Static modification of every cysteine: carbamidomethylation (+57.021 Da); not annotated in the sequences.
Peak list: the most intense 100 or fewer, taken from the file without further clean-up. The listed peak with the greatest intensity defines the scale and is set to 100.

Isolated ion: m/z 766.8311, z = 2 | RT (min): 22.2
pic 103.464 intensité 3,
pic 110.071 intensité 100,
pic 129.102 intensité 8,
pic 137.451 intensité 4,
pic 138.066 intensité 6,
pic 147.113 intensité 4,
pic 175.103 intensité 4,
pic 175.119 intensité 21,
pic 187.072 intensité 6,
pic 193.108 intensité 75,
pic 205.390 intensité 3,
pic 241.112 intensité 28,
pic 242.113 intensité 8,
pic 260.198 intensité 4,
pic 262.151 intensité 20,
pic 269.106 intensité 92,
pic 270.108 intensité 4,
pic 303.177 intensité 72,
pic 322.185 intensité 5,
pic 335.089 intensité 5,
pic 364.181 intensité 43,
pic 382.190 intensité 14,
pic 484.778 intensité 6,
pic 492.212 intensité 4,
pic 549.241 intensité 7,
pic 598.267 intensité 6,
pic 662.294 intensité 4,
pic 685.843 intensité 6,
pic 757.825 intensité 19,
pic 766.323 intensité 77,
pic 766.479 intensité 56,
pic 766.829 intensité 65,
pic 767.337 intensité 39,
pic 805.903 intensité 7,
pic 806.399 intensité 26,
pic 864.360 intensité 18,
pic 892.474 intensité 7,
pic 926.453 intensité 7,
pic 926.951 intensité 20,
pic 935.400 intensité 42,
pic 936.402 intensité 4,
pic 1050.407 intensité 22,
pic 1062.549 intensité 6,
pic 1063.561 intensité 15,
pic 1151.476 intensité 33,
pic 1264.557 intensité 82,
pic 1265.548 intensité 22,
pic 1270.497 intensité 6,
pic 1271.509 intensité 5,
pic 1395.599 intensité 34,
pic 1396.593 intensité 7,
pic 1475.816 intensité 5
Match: HMLTDAGCTQDQR
Estimated probability: 0.99
Mods: only the fixed ones; Formula: C59H97N21O23S2; Protein's organism: Homo sapiens; Measured neutral mass: 1531.648 Da; Cleavage: one end was not made by the enzyme
Interpreted peaks: 110.071 = H immonium, 175.119 = y1, 187.072 = internal DA, 241.112 = a2, 242.113 = a2 isotope, 269.106 = b2, 270.108 = b2 isotope, 303.177 = y2, 364.181 = b3-H2O, 382.190 = b3, 598.267 = b5, 757.825 = p-H2O++, 766.829 = p++, 767.337 = p++ isotope, 864.360 = y7, 935.400 = y8, 936.402 = y8 isotope, 1151.476 = y10, 1264.557 = y11, 1395.599 = y12, 1396.593 = y12 isotope

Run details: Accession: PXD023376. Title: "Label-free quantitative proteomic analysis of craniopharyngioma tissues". The sample derives from Homo sapiens. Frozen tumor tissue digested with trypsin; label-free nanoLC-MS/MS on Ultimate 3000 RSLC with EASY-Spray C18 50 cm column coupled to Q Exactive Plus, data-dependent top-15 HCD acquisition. Sample conditions: material: tumor tissue; clinical group: adamantinomatous craniopharyngioma. The peptides result from digestion with trypsin. Fragmentation was carried out by HCD, with Q Exactive Plus as the instrument.